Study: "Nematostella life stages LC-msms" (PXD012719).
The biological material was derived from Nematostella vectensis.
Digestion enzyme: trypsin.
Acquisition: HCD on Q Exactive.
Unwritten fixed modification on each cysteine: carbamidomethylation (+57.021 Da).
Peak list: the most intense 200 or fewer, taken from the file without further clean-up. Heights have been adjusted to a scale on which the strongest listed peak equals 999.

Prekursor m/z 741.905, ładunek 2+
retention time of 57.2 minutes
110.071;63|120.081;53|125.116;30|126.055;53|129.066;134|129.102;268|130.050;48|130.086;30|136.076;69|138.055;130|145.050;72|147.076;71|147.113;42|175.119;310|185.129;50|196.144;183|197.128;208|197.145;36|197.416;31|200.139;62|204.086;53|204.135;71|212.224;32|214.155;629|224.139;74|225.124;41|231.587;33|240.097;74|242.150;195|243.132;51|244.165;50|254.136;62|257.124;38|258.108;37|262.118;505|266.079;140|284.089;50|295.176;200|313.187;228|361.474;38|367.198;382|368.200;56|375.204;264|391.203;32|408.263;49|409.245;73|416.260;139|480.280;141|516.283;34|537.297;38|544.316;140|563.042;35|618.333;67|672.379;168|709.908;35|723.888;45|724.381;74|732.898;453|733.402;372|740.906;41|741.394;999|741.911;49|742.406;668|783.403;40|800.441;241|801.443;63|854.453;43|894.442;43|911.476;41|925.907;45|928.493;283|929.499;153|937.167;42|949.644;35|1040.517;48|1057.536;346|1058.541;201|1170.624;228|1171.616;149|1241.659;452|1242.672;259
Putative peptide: QIALEQQQQQLR 99%
Chemical formula: C62H107N21O21
Matched intensity: 49%
Bond coverage: 9 of 11
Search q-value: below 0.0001
Protein's organism: Nematostella vectensis
Neutral mass: 1481.795 Da
Residues the ladder does not order: Q1-I2, Q10-L11
Assignments:
y1+	175.12
int. IA	185.13
a2+	214.16
b2-H2O+	224.14
b2-NH3+	225.12
int. EQ-H2O	240.10
b2+	242.15
int. LE	243.13
int. QQ	257.12
int. EQ	258.11
b3-H2O+	295.18
b3+	313.19
b4-H2O+	408.26
b4-NH3+	409.25
y3+	416.26
b5-H2O+	537.30
y4+	544.32
y5+	672.38
parent-H2O++	732.90
parent-H2O++ M+1	733.40
y6-NH3+	783.40
y6+	800.44
y6+ M+1	801.44
y7-NH3+	911.48
y7+	928.49
y7+ M+1	929.50
y8-NH3+	1040.52
y8+	1057.54
y8+ M+1	1058.54
y9+	1170.62
y10+	1241.66
y10+ M+1	1242.67